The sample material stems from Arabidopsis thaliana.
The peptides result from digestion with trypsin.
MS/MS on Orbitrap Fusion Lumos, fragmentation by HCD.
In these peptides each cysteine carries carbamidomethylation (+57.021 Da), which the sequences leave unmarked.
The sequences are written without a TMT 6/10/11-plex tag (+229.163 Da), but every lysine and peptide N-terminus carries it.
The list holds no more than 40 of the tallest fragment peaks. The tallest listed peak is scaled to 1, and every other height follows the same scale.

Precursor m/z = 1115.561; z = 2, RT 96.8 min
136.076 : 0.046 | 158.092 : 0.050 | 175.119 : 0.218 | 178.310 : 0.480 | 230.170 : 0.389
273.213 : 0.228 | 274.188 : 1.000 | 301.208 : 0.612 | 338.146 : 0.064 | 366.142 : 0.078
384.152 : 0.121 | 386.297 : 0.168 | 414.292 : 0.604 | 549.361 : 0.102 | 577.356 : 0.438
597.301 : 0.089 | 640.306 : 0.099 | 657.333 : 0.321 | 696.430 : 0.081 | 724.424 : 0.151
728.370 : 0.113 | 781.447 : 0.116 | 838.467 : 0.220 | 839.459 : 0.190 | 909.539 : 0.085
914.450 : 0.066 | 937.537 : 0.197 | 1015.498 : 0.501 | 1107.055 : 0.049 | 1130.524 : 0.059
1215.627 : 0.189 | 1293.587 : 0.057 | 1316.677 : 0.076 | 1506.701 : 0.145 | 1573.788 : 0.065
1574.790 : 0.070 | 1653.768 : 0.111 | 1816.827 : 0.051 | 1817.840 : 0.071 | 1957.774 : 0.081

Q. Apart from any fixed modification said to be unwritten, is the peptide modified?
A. The answer is no.

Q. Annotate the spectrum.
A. imm Y (136.076), y1-NH3+ (158.092), y1+ (175.119), intact tag (230.170), a1+ (273.213), y2+ (274.188), b1+ (301.208), PGGGD internal (384.152), a2+ (386.297), b2+ (414.292), a3+ (549.361), b3+ (577.356), y7-NH3+ (640.306), y7+ (657.333), a4+ (696.430), b4+ (724.424), y8+ (728.370), b5+ (781.447), b6+ (838.467), a7+ (909.539), y9+ (914.450), b7+ (937.537), y10+ (1015.498), precursor-NH3++ (1107.055), y11+ (1130.524), b9+ (1215.627), y12+ (1293.587), b10+ (1316.677), y15+ (1506.701), b12+ (1573.788), b12+ isotope (1574.790), y16+ (1653.768), y17+ (1816.827), y17+ isotope (1817.840)

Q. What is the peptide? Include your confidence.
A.
#1 ALYFGGVYDTWAPGGGDVR, probability 99%

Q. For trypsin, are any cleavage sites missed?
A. No, none.